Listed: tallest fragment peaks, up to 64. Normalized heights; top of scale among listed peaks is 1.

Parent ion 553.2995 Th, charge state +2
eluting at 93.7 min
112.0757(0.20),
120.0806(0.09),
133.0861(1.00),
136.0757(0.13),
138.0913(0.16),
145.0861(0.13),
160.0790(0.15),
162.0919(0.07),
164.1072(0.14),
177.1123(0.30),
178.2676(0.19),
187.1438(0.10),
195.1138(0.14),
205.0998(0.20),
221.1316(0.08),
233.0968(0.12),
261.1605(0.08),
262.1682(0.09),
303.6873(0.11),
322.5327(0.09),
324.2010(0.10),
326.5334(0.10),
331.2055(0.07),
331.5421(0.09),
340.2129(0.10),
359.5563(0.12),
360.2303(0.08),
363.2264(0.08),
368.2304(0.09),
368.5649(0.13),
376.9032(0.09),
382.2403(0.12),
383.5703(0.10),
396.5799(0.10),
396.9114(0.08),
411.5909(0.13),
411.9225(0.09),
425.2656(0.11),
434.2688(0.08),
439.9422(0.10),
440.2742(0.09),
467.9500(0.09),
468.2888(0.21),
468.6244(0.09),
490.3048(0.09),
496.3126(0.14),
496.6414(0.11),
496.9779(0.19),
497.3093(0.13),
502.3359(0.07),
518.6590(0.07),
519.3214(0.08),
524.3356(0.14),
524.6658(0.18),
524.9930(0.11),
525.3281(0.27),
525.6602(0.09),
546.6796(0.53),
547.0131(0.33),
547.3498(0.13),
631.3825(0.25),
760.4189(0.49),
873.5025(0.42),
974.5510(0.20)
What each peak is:
* 502.3359 = y4
* 631.3825 = y5 +E
* 760.4189 = y6 +E
* 873.5025 = y7 +I
* 974.5510 = y8 +T
* 233.0968 = b2 +MT
* 205.0998 = a2
Proposed peptide: MTIEELLTR
Reliability: confident
PTMs: none
Molecular formula: C47H84N12O16S
Error: -0.4 ppm
Bonds covered: 5 of 8
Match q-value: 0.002
From protein: Protein phosphatase 1G (PPM1G, O15355)
Organism: Homo sapiens
Order not fixed by the main ion series: L6-R9

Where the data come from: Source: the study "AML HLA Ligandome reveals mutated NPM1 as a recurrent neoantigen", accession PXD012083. Sample from Homo sapiens. Recorded for this sample: clinical group: acute myeloid leukemia; extract: HLA-bound peptides (immunoprecipitation). Sample preparation did not include digestion with a protease. Peptide fragmentation: HCD.